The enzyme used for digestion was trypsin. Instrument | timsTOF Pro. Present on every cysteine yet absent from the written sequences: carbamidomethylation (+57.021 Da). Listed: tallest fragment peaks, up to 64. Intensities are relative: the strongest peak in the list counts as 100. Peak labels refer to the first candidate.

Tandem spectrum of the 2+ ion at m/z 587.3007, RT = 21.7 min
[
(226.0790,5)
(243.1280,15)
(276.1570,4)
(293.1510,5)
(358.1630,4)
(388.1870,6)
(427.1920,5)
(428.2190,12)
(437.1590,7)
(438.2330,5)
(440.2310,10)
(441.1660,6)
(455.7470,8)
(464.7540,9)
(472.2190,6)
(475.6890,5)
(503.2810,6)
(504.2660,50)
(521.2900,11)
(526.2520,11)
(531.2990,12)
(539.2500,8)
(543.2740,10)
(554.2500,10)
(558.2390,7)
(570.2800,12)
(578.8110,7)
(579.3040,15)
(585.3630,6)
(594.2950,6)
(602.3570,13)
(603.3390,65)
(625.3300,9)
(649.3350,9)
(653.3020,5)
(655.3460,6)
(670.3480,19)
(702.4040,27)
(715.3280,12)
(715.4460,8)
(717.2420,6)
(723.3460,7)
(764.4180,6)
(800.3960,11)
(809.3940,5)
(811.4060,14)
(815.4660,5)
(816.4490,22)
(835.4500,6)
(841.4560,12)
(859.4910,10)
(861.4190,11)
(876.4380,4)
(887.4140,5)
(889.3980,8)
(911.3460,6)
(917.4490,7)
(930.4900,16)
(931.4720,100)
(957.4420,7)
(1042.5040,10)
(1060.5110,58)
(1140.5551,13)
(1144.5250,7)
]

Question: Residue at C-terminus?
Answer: Lysine, written K.

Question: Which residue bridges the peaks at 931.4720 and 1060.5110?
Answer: Spacing 129.0390 -> glutamate (E), residue mass 129.0426.

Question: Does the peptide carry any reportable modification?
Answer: Yes. Present: deamidation on Q8.

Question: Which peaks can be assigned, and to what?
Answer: 276.16 -> y2+ | 504.27 -> y4+ | 603.34 -> y5+ | 702.40 -> y6+ | 816.45 -> y7+ | 931.47 -> y8+ | 1060.51 -> y9+ | 358.16 -> b3+ | 670.35 -> b6+ | 1042.50 -> y9-H2O+ | 554.25 -> b5-NH3+ | 653.30 -> b6-NH3+ | 428.22 -> internal-DNVV

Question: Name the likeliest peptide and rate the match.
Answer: LEDNVVVQ[Deamidated]EK 95%